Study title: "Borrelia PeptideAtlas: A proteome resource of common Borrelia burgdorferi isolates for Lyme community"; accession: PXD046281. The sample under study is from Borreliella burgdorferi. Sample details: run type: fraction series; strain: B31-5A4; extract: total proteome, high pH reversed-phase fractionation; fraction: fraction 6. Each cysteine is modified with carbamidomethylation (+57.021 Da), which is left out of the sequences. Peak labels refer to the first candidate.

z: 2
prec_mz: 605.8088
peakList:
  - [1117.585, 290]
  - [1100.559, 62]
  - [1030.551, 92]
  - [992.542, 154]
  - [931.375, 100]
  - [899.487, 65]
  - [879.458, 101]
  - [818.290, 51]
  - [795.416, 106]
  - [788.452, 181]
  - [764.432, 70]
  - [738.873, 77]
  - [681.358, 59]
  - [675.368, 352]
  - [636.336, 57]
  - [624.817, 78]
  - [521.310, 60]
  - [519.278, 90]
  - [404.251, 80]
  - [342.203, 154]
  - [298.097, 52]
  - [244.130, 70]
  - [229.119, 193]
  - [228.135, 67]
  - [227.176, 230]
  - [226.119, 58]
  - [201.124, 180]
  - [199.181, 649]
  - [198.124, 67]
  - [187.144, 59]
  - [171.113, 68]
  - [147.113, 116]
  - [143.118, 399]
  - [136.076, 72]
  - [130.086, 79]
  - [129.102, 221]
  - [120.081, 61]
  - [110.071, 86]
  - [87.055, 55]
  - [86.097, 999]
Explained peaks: 86.097 -> Imm-L/I, 87.055 -> Imm-N, 120.081 -> Imm-F, 129.102 -> y1-H2O, 130.086 -> y1-NH3, 147.113 -> y1, 201.124 -> a2, 229.119 -> b2, 521.310 -> y4, 636.336 -> y5, 764.432 -> y6
First choice: N(deam)LM(ox)AKN(deam)NFIK
Match confidence: 0.95
Competing matches: N(deam)LM(ox)AKNN(deam)FIK, probability 0.05
Modified residues: deamidation on N1, oxidation on M3 and deamidation on N6; Monoisotopic mass: 1209.6064 Da; Share of listed intensity explained: 35%; Order not fixed by the main ion series: N1-L2, M3-A4, N7-I9